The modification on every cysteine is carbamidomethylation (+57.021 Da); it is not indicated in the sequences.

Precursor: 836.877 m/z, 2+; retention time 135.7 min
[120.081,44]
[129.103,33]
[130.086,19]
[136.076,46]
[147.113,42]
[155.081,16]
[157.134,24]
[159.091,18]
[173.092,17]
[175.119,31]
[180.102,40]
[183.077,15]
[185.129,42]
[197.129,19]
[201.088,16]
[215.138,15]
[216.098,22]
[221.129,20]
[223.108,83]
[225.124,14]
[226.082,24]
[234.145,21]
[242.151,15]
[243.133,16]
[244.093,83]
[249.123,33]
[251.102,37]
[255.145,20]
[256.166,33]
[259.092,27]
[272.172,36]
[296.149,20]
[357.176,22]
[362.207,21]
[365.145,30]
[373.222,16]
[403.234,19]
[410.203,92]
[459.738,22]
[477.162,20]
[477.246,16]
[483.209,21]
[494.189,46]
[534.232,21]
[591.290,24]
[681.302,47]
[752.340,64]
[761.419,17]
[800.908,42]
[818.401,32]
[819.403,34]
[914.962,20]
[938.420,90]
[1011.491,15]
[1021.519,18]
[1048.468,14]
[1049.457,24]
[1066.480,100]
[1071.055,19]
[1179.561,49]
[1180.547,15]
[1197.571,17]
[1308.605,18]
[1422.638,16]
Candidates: no confident match

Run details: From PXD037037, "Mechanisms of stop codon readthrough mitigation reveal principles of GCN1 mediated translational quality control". The study covers Caenorhabditis elegans and Homo sapiens. For digestion, trypsin was used. Fragment spectra were generated by HCD and measured on Q Exactive HF.